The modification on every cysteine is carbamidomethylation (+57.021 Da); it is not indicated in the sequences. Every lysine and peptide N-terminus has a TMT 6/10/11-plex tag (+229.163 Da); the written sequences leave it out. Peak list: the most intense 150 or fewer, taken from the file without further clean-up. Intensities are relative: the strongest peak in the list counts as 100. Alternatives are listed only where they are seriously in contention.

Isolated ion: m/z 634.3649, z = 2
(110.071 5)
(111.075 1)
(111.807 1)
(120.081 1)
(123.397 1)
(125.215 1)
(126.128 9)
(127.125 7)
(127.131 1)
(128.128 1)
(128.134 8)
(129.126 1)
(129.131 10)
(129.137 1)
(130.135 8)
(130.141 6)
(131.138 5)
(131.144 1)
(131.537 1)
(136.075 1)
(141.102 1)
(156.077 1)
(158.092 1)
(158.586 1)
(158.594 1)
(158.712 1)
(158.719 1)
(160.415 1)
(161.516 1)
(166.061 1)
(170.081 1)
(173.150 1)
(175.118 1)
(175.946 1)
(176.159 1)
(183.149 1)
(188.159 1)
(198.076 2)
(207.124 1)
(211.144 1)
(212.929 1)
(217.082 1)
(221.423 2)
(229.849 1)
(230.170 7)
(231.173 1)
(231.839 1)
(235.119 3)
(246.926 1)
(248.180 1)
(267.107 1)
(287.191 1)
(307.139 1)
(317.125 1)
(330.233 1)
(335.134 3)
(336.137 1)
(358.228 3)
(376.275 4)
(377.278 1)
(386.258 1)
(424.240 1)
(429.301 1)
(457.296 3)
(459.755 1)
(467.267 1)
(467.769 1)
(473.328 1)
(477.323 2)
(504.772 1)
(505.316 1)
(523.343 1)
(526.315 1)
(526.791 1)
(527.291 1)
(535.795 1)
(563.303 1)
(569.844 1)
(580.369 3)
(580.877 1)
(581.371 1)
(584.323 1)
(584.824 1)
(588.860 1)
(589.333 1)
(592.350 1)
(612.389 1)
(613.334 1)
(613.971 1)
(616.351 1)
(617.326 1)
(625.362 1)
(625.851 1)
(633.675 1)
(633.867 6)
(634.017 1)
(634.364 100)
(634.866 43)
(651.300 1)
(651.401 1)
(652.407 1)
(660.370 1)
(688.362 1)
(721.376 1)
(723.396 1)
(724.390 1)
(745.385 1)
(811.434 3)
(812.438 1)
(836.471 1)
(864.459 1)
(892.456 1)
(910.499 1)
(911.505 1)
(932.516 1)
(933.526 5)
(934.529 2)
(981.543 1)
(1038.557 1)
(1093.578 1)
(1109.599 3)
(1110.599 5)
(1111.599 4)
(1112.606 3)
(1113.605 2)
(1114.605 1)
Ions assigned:
ion	m/z
y1	376.275
y2	523.343
y3	580.369
y4	651.401
y5	811.434
y6	910.499
y7	981.543
b1	287.191
b2	358.228
b3	457.296
b4	617.326
b5	688.362
b6	745.385
b7	892.456
a2	330.233
a3	429.301
a4	589.333
a5	660.370
a7	864.459
prec-18^2	625.362
prec-17^2	625.851
prec^2	634.364
imm. F	120.081
tag ion	230.170
reporter	126.128
reporter	127.125
reporter	127.131
reporter	128.128
reporter	128.134
reporter	129.126
reporter	129.131
reporter	129.137
reporter	130.135
reporter	130.141
reporter	131.138
reporter	131.144
tag ion iso1	231.173
y1 iso1	377.278
y3 iso1	581.371
prec^2 iso1	634.866
y4 iso1	652.407
y5 iso1	812.438
y6 iso1	911.505
Assignment: GAVCAGFK [high, 99%]
Modified residues: only the fixed ones; Calculated monoisotopic mass: 1266.7160 Da; Precursor mass error: -0.6 ppm; Intensity explained: 76%; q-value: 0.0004; Protein match: Arginine biosynthesis bifunctional protein ArgJ (argJ, A0ABX6NF04); Position in protein: 11-18; Organism: Oceanidesulfovibrio marinus; Precursor neutral mass: 1266.715 Da; Specificity: one end was not made by the enzyme

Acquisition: Organism: Oceanidesulfovibrio marinus. The sample: run type: fraction series; strain: CS1; material: cells. Cleaved with trypsin. Acquired on Q Exactive Plus with HCD.